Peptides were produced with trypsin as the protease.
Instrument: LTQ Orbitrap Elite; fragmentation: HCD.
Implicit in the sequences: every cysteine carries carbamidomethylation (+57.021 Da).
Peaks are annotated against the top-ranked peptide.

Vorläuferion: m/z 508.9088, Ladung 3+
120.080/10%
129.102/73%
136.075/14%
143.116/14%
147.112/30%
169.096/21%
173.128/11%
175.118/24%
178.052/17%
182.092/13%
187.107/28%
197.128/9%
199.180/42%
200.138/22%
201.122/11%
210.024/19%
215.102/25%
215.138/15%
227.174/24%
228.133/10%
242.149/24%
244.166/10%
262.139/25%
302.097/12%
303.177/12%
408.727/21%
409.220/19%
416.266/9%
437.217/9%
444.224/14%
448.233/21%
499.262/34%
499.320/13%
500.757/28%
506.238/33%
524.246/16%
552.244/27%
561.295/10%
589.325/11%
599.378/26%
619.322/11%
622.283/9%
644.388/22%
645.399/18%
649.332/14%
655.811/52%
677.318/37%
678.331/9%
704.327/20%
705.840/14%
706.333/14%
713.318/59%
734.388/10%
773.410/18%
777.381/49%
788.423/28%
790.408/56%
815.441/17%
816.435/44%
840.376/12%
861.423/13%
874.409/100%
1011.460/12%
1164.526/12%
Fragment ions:
- y1-H2O, 129.102
- y1, 147.112
- a2, 187.107
- b2, 215.102
- y2, 262.139
- internal DGE, 302.097
- y9 2+, 506.238
- y12 2+, 655.811
- y13 2+, 713.318
- y8, 874.409
- y9, 1011.460
Possible identities: {"VDGELHPSEAVEDK": 0.99}
PTMs: none | Molecular formula: C64H101N17O26 | Monoisotopic mass: 1523.7104 Da | Bond coverage: 6 of 13 | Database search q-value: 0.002 | Measured neutral mass: 1523.705 Da | Order not fixed by the main ion series: G3-L5, P7-E12